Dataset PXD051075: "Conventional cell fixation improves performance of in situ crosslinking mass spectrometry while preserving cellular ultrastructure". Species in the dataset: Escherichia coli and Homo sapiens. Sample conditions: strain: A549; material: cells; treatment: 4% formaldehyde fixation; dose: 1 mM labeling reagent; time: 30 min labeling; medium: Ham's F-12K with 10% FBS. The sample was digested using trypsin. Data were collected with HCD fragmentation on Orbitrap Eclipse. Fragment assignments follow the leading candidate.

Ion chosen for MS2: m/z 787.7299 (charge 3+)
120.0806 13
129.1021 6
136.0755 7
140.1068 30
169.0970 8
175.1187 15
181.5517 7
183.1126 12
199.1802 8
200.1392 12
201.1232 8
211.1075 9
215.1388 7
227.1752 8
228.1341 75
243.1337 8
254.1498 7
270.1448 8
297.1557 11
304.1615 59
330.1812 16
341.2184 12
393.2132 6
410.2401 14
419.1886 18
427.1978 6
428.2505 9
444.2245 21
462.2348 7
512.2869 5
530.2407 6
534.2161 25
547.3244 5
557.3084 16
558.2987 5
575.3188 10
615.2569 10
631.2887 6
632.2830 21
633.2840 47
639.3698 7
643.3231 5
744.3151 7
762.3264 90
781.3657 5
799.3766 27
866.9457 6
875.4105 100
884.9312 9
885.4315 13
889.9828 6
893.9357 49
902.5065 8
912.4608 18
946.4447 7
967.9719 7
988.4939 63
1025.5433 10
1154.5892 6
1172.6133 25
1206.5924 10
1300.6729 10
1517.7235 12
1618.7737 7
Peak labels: y1 175.1187, y2 304.1615, y3 419.1886, y4 534.2161, y5 633.2840, y6 762.3264, y7 875.4105, y8 988.4939, y9 1172.6133, y10 1300.6729, y12 1517.7235, y13 1618.7737, y15^2 893.9357, b2 228.1341, b3 341.2184, b4 428.2505, b5 575.3188, y6-H2O 744.3151, y15-H2O^2 884.9312, b2-NH3 211.1075, b4-H2O 410.2401, b5-H2O 557.3084, a2 200.1392, a5 547.3244, PA internal 169.0970, IS-H2O internal 183.1126, LI-CO internal 199.1802, IS internal 201.1232, IE-CO internal 215.1388, LI internal 227.1752, IE internal 243.1337, PAT internal 270.1448, NISF internal 462.2348, GC(cam)QK(prop) internal 530.2407, PATGC(cam)Q internal 615.2569, immonium F 120.0806, y15-H2O^2 iso1 885.4315
Peptide call: LNISFPATGC(cam)QK(prop)LIEVDDER
How sure: 0.90
Modified residues: carbamidomethylation on C10 and propionylation on K12
Elemental formula: C102H165N27O35S
Monoisotopic mass: 2360.1682 Da
Matched intensity: 75%
Backbone bonds with an ion: 16 of 19
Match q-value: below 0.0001
Species: Homo sapiens
Neutral mass: 2360.168 Da